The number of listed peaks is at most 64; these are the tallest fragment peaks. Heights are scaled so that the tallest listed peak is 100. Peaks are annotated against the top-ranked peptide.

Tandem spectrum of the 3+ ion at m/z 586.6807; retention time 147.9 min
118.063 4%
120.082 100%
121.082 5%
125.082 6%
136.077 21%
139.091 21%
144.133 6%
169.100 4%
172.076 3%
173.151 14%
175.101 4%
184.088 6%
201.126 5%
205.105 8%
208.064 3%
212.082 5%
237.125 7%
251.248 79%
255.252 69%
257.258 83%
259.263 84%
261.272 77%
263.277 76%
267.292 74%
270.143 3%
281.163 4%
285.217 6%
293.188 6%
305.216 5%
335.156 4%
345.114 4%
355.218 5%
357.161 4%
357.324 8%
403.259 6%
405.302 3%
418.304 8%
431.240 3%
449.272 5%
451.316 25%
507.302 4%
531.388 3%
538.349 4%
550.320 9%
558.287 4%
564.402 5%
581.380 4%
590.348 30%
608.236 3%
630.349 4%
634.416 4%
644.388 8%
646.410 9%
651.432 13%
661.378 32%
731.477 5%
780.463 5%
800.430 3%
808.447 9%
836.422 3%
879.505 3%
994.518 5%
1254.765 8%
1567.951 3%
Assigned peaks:
immonium F 120.082
cleaved tag 305.216
b(1) 418.304
y(1) 451.316
y(2) 564.402
b(3) 590.348
y(3)-NH3 634.416
y(3) 651.432
b(4) 661.378
b(5) 808.447
b(6) 879.505
b(7) 994.518
Best hit: (+304.21)-LGDAFADLSLK(+304.21) (0.99)
Mods: a TMTpro tag on the N-terminus and a TMTpro tag on K11
Theoretical neutral mass: 1757.0220 Da
Intensity explained: 23%
Protein match: Arfaptin-1 isoform X1 (Arfip1, A0A9J7F6V8)
Protein positions: 196-206
Organism: Cricetulus griseus
Observed mass: 1757.020 Da
Cleavage: one end was not made by the enzyme
Order taken from the database: G2-D3

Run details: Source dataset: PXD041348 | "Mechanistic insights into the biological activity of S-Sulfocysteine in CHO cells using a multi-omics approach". Sample origin: Cricetulus griseus. Sample conditions: run type: fraction series; strain: CHO-K1 GS; material: cells; extract: tryptic peptides, high pH reversed-phase fraction; fraction: fraction 3. The proteins were cleaved with trypsin. Instrument = timsTOF Pro.